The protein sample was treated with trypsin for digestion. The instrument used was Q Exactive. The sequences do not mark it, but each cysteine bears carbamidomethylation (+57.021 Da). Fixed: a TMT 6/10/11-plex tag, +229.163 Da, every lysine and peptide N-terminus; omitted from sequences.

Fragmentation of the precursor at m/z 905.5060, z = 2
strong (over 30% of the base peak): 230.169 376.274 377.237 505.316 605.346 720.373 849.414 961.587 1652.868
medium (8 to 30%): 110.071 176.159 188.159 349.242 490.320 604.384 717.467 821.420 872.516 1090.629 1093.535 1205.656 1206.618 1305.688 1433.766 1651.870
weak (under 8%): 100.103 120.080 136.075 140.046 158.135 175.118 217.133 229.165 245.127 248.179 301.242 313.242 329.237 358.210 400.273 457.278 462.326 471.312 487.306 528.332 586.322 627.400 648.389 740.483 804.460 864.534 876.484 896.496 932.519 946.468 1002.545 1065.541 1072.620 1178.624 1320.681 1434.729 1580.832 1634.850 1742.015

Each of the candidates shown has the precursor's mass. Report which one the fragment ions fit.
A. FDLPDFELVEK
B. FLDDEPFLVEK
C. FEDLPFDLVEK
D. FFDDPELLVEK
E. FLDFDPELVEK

Answer: B
Matched b and y ions by option: 12 for A, 20 for B, 10 for C, 10 for D and 14 for E.

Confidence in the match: very strong, 99%
Peaks accounted for: 376.274 -> y1, 505.316 -> y2, 604.384 -> y3, 717.467 -> y4, 864.534 -> y5, 961.587 -> y6, 1090.629 -> y7, 1205.656 -> y8, 1320.681 -> y9, 1433.766 -> y10, 377.237 -> b1, 490.320 -> b2, 605.346 -> b3, 720.373 -> b4, 849.414 -> b5, 946.468 -> b6, 1093.535 -> b7, 1206.618 -> b8, 1305.688 -> b9, 1434.729 -> b10, 487.306 -> y2-18, 1072.620 -> y7-18, 349.242 -> a1, 462.326 -> a2, 821.420 -> a5, 1065.541 -> a7, 1178.624 -> a8, 896.496 -> p-18^2, 217.133 -> PF-28 internal, 245.127 -> PF internal, 358.210 -> PFL internal, 457.278 -> PFLV internal, 586.322 -> PFLVE internal, 120.080 -> Imm-F, 230.169 -> whole tag